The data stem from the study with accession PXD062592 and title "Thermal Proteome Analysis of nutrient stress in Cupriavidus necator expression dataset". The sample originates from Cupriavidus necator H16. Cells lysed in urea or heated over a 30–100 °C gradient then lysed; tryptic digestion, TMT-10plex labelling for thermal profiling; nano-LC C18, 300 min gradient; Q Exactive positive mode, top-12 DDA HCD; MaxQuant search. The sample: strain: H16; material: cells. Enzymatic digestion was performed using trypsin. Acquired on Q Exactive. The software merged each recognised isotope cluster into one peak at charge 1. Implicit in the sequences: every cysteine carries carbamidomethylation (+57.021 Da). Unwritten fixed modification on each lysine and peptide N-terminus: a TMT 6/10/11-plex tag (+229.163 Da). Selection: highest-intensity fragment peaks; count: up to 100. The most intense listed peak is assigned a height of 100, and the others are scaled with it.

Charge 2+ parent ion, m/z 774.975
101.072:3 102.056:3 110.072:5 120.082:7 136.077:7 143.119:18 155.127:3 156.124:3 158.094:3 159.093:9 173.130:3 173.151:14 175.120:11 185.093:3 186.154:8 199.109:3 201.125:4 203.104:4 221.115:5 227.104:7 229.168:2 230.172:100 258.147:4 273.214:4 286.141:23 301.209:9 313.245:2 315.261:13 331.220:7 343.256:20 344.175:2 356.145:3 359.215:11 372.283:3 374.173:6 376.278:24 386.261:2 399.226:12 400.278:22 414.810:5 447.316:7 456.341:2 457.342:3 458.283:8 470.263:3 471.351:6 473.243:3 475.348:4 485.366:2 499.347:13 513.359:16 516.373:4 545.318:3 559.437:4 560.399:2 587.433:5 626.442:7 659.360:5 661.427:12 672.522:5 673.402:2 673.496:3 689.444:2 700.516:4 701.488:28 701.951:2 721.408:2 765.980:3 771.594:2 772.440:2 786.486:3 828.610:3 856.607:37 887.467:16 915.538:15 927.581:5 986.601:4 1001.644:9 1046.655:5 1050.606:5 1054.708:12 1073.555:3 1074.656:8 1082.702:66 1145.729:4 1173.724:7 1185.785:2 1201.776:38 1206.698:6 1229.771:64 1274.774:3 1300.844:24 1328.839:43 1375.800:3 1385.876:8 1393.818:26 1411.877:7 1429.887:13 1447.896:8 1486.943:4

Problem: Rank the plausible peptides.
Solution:
1) LGVKPEFVTT: 0.99

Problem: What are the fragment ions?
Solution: 102.06 y1-H2O+ | 120.08 immonium F | 203.10 y2-H2O+ | 221.12 y2+ | 230.17 intact tag | 315.26 a1+ | 343.26 b1+ | 372.28 a2+ | 374.17 internal-PEF | 400.28 b2+ | 471.35 a3+ | 473.24 internal-PEFV | 499.35 b3+ | 828.61 a4+ | 856.61 b4+ | 1050.61 y7+ | 1054.71 a6+ | 1082.70 b6+ | 1201.78 a7+ | 1206.70 y9+ | 1229.77 b7+ | 1300.84 a8+ | 1328.84 b8+ | 1411.88 b9-H2O+ | 1429.89 b9+

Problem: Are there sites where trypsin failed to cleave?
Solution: No missed sites.